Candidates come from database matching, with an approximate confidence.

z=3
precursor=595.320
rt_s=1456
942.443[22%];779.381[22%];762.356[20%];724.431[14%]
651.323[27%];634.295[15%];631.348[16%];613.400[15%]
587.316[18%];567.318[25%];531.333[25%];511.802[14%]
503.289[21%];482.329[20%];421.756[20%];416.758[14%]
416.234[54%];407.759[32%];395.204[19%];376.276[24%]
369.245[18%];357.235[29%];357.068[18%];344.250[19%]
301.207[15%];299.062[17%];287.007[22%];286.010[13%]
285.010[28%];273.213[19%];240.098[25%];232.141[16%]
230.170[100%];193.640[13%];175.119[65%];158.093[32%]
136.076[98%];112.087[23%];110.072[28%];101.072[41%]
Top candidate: (tmt)-RINQTYQQQYGR [high]
Molecular formula: C74[13C]4H123N24[15N]O23; Bond coverage: 9 of 11; From protein: Annexin A4 (Anxa4, P97429); Residues: 123-134; Residues the ladder does not order: I2-N3, Q4-T5
What each peak is: 230.170: whole tag, 136.076: imm Y, 175.119: y(1), 101.072: imm Q, 158.093: y(1)-NH3, 651.323: y(5), 567.318: b(7)++, 112.087: imm R-NH3, 779.381: y(6), 942.443: y(7), 503.289: b(6)++, 762.356: y(6)-NH3, 421.756: b(5)++, 482.329: b(2)-NH3, 395.204: y(3), 232.141: y(2), 631.348: b(8)++, 634.295: y(5)-NH3, 613.400: b(3), 724.431: b(4)-NH3, 193.640: b(1)++

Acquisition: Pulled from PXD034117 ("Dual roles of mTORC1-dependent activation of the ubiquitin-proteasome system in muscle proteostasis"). Species: Mus musculus. Experimental condition: material: skeletal muscle. The protease here was trypsin. Instrument: Q Exactive HF.